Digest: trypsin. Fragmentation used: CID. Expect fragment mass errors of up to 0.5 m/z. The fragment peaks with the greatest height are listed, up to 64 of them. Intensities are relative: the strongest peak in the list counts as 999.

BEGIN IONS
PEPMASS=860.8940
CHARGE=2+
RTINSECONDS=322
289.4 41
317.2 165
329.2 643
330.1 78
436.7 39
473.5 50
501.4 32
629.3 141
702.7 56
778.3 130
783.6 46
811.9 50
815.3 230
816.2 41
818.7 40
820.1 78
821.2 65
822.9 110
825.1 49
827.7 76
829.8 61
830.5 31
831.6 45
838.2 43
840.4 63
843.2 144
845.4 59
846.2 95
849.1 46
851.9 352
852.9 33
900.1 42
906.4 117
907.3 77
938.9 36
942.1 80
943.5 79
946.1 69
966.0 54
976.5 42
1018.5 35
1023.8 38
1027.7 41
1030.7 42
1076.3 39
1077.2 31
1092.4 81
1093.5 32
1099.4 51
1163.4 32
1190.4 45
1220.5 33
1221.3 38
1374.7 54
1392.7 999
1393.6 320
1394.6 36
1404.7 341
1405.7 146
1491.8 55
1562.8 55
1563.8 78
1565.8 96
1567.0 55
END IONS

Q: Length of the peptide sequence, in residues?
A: It has 16 residues.

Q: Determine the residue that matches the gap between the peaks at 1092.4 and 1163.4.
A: Between the peaks lies a gap of 71.0, matching alanine (A), for which the residue mass is 71.0.

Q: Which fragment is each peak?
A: 289.4 = a1, 317.2 = b1, 329.2 = y3, 501.4 = b3, 629.3 = b5, 778.3 = y7, 815.3 = b7, 816.2 = b7 isotope, 851.9 = precursor-H2O++, 906.4 = y9, 907.3 = y9 isotope, 943.5 = b9, 1018.5 = y10-NH3, 1030.7 = b10, 1092.4 = y11, 1093.5 = y11 isotope, 1163.4 = y12, 1190.4 = b11, 1220.5 = y13, 1392.7 = b13, 1393.6 = b13 isotope, 1404.7 = y15, 1405.7 = y15 isotope

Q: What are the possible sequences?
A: [TMT6plex]-SPSGAGEGASC[Carbamidomethyl]SDGPR
Confidence in the match: 0.99

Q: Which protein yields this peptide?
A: G protein-regulated inducer of neurite outgrowth 1 (GPRIN1, Q7Z2K8), residues 73 to 88.